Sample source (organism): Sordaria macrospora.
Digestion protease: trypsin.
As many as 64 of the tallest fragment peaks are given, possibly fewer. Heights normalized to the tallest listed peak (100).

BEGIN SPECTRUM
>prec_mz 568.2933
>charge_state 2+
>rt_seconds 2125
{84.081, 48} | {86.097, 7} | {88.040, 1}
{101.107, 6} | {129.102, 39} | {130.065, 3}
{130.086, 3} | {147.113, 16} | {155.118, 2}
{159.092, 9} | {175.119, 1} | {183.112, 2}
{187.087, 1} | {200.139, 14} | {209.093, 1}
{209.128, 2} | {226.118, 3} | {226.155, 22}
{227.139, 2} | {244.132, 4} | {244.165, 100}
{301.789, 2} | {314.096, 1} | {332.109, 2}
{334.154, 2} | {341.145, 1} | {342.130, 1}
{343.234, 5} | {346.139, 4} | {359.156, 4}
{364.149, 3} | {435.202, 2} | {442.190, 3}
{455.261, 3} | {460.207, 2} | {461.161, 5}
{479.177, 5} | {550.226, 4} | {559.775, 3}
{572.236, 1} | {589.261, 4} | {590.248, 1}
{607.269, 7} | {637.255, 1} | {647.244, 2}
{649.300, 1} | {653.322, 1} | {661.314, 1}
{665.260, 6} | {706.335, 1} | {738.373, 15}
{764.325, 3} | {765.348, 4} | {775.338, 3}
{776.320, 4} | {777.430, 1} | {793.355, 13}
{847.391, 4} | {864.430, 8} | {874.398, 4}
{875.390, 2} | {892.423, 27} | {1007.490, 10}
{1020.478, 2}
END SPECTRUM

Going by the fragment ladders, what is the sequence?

Precursor record: m/z 568.2933 | charge 2+ | neutral mass 1134.572 Da.

In the y series, reading runs from the C-terminus and begins at water plus a proton (19.018):
y1 147.113: +128.095 = K
y2 244.165: +97.052 = P
y3 343.234: +99.069 = V
y ion 777.430: +434.196 = a gap of unknown composition
y ion 1007.490: +230.060 = maybe D + D
Interval from the last y ion to the full peptide (MH+): 128.09 = K

The b series goes from the N-terminus, and its starting value is a proton (1.007):
b2 244.132: +243.125 = perhaps D + K, or R + S (order unknown)
b3 359.156: +115.024 = D
b4 460.207: +101.051 = T
b5 607.269: +147.062 = F
b6 793.355: +186.086 = W
b7 892.423: +99.068 = V
Mass difference, last b ion to MH+ minus H2O: 225.15 = perhaps K + P (order unknown)

From b 244.132, y 1007.490 and the neutral mass: 115.04 = D

The matching sequence is KDDTFWVPK, which has a calculated mass of 1134.571 Da.

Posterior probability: 0.99
What each peak is: 84.08 (K-NH3 immonium), 88.04 (D immonium), 101.11 (a1), 129.10 (y1-H2O), 130.09 (y1-NH3), 147.11 (y1), 159.09 (W immonium), 226.12 (b2-H2O), 226.16 (y2-H2O), 227.14 (y2-NH3), 244.13 (b2), 244.17 (y2), 314.10 (internal DDT-H2O), 332.11 (internal DDT), 334.15 (internal FW), 341.15 (b3-H2O), 342.13 (b3-NH3), 343.23 (y3), 346.14 (internal DTF-H2O), 359.16 (b3), 364.15 (internal DTF), 435.20 (internal TFW), 442.19 (b4-H2O), 460.21 (b4), 479.18 (internal DDTF), 559.78 (p-NH3++), 589.26 (b5-H2O), 590.25 (b5-NH3), 607.27 (b5), 775.34 (b6-H2O), 776.32 (b6-NH3), 777.43 (y6), 793.36 (b6), 864.43 (a7), 874.40 (b7-H2O), 875.39 (b7-NH3), 892.42 (b7), 1007.49 (y8)